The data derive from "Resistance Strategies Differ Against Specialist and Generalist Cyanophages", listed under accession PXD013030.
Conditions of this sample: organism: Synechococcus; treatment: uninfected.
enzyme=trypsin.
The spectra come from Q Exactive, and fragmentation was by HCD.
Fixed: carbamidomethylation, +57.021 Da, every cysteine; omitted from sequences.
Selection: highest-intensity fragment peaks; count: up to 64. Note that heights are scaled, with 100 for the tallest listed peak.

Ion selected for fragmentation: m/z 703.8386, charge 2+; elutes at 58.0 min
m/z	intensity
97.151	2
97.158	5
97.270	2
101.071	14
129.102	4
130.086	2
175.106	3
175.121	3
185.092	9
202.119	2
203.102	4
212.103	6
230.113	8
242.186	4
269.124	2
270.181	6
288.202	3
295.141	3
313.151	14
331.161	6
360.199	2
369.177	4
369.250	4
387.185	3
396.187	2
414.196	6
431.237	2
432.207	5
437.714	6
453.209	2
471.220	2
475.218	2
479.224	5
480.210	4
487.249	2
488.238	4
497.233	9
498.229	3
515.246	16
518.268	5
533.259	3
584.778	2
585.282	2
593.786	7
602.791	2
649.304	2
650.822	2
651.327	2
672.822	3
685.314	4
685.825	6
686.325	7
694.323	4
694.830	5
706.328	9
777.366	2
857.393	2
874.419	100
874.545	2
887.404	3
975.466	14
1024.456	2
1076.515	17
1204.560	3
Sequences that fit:
* TTQTTPAGMSAANR: almost certain, 99%
PTMs: none
Elemental formula: C55H95N19O22S
Precursor error: +0.5 ppm
Share of listed intensity explained: 71%
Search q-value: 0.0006
Order not fixed by the main ion series: A12-N13
Labelled peaks: 874.419 (y9) | 1076.515 (y11) | 515.246 (b5-H2O) | 313.151 (b3-H2O) | 975.466 (y10) | 101.071 (immonium Q) | 706.328 (y7) | 185.092 (b2-H2O) | 230.113 (internal-TQ) | 593.786 (y12-H2O^2) | 414.196 (b4-H2O) | 331.161 (b3) | 437.714 (y9^2) | 212.103 (internal-TQ-H2O) | 432.207 (b4) | 518.268 (y5) | 694.830 (parent-H2O^2) | 203.102 (b2) | 488.238 (y10^2) | 175.106 (a2) | 175.121 (y1) | 533.259 (b5) | 202.119 (internal-TQ-CO) | 777.366 (y8) | 857.393 (y9-NH3) | 649.304 (y6) | 602.791 (y12^2) | 431.237 (y4) | 360.199 (y3)